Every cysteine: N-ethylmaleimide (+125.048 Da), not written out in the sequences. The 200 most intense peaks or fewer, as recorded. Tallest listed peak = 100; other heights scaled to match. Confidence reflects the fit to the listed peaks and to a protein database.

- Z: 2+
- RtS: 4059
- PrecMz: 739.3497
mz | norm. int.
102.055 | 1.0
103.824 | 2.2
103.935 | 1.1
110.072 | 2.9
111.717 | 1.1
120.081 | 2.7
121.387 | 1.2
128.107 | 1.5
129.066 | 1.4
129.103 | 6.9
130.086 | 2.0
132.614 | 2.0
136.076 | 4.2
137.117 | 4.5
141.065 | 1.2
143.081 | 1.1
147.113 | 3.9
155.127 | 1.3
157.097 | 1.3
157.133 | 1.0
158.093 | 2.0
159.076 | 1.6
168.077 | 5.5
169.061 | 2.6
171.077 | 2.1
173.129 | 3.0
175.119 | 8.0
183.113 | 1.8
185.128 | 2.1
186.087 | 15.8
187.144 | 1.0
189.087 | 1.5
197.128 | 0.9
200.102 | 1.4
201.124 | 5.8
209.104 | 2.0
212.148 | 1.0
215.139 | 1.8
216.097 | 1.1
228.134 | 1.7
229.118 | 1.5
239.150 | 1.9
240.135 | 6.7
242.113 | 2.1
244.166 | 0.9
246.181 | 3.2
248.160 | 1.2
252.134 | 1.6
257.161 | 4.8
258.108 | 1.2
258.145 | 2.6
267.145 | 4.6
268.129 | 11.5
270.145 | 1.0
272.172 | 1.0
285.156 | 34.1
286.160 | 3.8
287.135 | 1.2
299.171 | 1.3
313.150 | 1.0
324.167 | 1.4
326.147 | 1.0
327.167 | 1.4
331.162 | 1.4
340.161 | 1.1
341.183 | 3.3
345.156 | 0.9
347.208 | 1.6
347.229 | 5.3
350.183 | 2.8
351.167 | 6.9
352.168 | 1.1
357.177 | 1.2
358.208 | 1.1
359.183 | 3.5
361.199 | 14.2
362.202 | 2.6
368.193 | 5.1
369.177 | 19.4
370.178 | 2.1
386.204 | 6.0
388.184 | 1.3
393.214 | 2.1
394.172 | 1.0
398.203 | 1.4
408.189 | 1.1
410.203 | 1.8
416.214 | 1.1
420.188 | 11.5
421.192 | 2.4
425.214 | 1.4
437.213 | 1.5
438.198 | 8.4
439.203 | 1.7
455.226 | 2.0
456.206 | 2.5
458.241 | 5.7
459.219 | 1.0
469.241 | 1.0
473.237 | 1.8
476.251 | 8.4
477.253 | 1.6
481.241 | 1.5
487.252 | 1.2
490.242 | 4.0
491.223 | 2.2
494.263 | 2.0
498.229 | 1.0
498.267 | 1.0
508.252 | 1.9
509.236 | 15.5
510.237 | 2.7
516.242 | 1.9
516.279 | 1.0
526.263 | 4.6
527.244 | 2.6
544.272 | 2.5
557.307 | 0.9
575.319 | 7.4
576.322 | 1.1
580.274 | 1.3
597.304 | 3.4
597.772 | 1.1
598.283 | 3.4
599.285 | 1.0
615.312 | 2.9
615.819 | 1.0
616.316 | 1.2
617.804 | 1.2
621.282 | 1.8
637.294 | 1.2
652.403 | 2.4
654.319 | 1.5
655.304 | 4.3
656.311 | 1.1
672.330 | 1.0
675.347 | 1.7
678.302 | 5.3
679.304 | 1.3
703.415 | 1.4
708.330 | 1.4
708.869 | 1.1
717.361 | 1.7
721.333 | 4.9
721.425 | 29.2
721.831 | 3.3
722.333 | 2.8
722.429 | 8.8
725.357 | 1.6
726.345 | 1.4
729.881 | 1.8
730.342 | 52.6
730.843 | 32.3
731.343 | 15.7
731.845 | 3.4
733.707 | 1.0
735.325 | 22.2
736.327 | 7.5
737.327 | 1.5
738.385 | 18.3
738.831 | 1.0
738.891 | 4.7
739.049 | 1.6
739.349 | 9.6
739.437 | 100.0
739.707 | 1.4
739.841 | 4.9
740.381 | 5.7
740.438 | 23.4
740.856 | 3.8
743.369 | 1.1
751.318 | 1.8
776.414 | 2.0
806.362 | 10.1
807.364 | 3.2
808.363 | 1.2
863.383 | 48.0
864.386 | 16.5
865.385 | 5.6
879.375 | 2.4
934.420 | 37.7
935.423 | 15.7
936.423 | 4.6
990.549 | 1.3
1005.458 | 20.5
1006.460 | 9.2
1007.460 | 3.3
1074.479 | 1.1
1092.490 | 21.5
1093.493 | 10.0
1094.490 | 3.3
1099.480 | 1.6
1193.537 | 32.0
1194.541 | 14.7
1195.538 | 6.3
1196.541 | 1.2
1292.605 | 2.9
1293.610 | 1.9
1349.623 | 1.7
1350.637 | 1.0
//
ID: QGVTSAAGAGGMEWR, very strong
Chemical formula: C61H96N20O21S; Error: +4.7 ppm; Bonds covered: 14 of 14; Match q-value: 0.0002; Protein match: Protein ROP (Rop, Q07327); Location: 26-40
Annotation: y1+ = 175.12, y2+ = 361.20, y3+ = 490.24, y4+ = 621.28, y5+ = 678.30, y6+ = 735.33, y7+ = 806.36, y8+ = 863.38, y9+ = 934.42, y10+ = 1005.46, y11+ = 1092.49, y12+ = 1193.54, y13+ = 1292.61, y14+ = 1349.62, b2+ = 186.09, b3+ = 285.16, b4+ = 386.20, b5+ = 473.24, b6+ = 544.27, b7+ = 615.31, b8+ = 672.33, b9+ = 743.37, y11-H2O+ = 1074.48, b2-H2O+ = 168.08, b2-NH3+ = 169.06, b3-H2O+ = 267.15, b3-NH3+ = 268.13, b4-H2O+ = 368.19, b4-NH3+ = 369.18, b5-H2O+ = 455.23, b5-NH3+ = 456.21, b6-H2O+ = 526.26, b6-NH3+ = 527.24, b7-H2O+ = 597.30, b7-NH3+ = 598.28, b8-H2O+ = 654.32, b8-NH3+ = 655.30, b9-H2O+ = 725.36, b9-NH3+ = 726.35, b13-H2O+ = 1099.48, a2+ = 158.09, a3+ = 257.16, a4+ = 358.21, a6+ = 516.28, precursor-H2O++ = 730.34, precursor++ = 739.35, internal AG = 129.07, internal GV-CO = 129.10, internal SA-H2O = 141.07, internal AA = 143.08, internal GV = 157.10, internal SA = 159.08, internal TS-H2O = 171.08, internal VT-CO = 173.13, internal VT-H2O = 183.11, internal TS = 189.09, internal AAG = 200.10, internal VT = 201.12, internal GVT-H2O = 240.14, internal GVT = 258.15, internal SAAG = 287.14, internal TSAA = 331.16, immonium E = 102.06, b3+ isotope = 286.16, y2+ isotope = 362.20, b4-NH3+ isotope = 370.18, b7-NH3+ isotope = 599.29, b7+ isotope = 616.32, b8-NH3+ isotope = 656.31, y5+ isotope = 679.30, precursor-H2O++ isotope = 730.84, precursor-H2O++ 2nd isotope = 731.34, precursor-H2O++ 3rd isotope = 731.85, y6+ isotope = 736.33, y6+ 2nd isotope = 737.33, y7+ isotope = 807.36, y7+ 2nd isotope = 808.36, y8+ isotope = 864.39, y8+ 2nd isotope = 865.39, y9+ isotope = 935.42, y9+ 2nd isotope = 936.42, y10+ isotope = 1006.46, y10+ 2nd isotope = 1007.46, y11+ isotope = 1093.49, y11+ 2nd isotope = 1094.49, y12+ isotope = 1194.54, y12+ 2nd isotope = 1195.54, y12+ 3rd isotope = 1196.54, y13+ isotope = 1293.61, y14+ isotope = 1350.64

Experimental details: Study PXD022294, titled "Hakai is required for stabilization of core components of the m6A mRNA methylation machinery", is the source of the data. The biological source of the sample is Drosophila melanogaster. The protease here was trypsin. Note that the data were acquired on Q Exactive Plus with HCD fragmentation.